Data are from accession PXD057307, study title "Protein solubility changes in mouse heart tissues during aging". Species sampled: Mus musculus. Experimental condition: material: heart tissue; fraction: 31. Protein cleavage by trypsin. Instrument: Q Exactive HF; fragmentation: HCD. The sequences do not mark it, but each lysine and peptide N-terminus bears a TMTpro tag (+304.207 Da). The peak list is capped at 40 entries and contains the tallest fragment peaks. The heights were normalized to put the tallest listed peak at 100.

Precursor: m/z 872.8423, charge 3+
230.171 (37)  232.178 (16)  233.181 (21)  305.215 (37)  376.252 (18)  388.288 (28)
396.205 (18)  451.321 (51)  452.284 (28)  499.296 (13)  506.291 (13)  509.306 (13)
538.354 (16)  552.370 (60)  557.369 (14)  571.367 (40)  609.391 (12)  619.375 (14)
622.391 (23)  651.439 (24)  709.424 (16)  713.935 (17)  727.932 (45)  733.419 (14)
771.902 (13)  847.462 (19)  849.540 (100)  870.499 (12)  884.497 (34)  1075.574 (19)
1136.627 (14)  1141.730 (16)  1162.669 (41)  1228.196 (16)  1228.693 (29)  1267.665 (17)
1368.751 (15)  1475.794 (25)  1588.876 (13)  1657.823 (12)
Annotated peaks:
451.321 → y1
552.370 → y2
651.439 → y3
849.540 → y5
1162.669 → y8
1475.794 → y11
452.284 → b1
509.306 → b2
622.391 → b3
709.424 → b4
1141.730 → b5
571.367 → b5²⁺
727.932 → b8²⁺
884.497 → b11²⁺
305.215 → tag ion
Peptide call: FGLSKPSEPSEPTVTK (confidence 99%)
Modifications: only the fixed ones
Elemental formula: C100[13C]21H197N21[15N]6O35
Mass error: +2.2 ppm
Intensity explained: 56%
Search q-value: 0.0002
Source protein: Titin (Ttn, A2ASS6)
Position in protein: 32989-33004
Species: Mus musculus
Measured neutral mass: 2615.505 Da
Residues the ladder does not order: P6-E8, P9-E11, P12-T13